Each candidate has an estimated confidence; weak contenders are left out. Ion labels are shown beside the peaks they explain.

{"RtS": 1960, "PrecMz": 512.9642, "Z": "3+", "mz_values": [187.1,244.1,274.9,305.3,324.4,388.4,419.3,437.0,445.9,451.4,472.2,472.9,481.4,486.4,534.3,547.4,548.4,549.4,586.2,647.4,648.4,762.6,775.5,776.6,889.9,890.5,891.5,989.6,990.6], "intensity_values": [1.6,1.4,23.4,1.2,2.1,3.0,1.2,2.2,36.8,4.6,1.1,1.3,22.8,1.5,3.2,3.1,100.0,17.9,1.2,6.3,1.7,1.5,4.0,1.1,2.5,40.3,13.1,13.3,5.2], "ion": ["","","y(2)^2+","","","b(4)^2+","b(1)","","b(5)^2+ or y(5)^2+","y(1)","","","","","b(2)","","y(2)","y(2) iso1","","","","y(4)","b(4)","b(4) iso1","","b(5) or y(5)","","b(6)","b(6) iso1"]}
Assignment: [iTRAQ8plex]-NDLQDVPK[iTRAQ8plex] 0.99
Calculated mass: 1535.8769 Da
Matched intensity: 80%
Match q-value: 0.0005
Order not fixed by the main ion series: L3-Q4, D5-V6

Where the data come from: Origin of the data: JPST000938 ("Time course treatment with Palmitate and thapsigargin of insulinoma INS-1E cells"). Material from Rattus rattus was analysed. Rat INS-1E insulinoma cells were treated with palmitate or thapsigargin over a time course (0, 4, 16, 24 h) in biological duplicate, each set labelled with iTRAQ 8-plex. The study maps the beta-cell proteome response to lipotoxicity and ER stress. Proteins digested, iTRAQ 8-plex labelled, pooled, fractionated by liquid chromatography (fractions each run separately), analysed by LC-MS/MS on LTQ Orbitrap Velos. Sample conditions: material: INS-1E insulinoma cells; strain: INS-1E. Proteins were cut into peptides with trypsin. Mass spectrometer: LTQ Orbitrap Velos. Fragmentation method: CID. MS2 resolution: low (0.5 m/z tolerance).